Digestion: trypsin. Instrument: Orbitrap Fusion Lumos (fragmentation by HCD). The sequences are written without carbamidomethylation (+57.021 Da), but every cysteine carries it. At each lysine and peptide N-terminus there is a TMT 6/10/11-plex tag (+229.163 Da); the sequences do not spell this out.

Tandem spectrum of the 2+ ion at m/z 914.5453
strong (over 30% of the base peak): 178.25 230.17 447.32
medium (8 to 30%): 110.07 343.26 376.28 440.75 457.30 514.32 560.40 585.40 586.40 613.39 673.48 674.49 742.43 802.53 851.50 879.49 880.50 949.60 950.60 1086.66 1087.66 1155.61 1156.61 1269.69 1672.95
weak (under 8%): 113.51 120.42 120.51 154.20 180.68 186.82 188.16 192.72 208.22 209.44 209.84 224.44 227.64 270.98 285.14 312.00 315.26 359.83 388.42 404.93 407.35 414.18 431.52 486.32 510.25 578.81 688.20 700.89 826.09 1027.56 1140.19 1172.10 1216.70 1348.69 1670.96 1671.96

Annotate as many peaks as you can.
imm. H = 110.07, cleaved tag = 230.17, a1 = 315.26, b1 = 343.26, y1 = 376.28, int. EHF = 414.18, y2 = 447.32, b2 = 457.30, a3 = 486.32, b3 = 514.32, y3 = 560.40, a4 = 585.40, b4 = 613.39, y4 = 673.48, b5 = 742.43, y5 = 802.53, a6 = 851.50, b6 = 879.49, b6 M+1 = 880.50, y6 = 949.60, y6 M+1 = 950.60, y7 = 1086.66, y7 M+1 = 1087.66, b8 = 1155.61

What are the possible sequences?
1. LNGVEHFEILAK (99%)

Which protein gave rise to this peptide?
2-dehydropantoate 2-reductase (Dhaf_0294, B8G0U3), residues 102 to 113.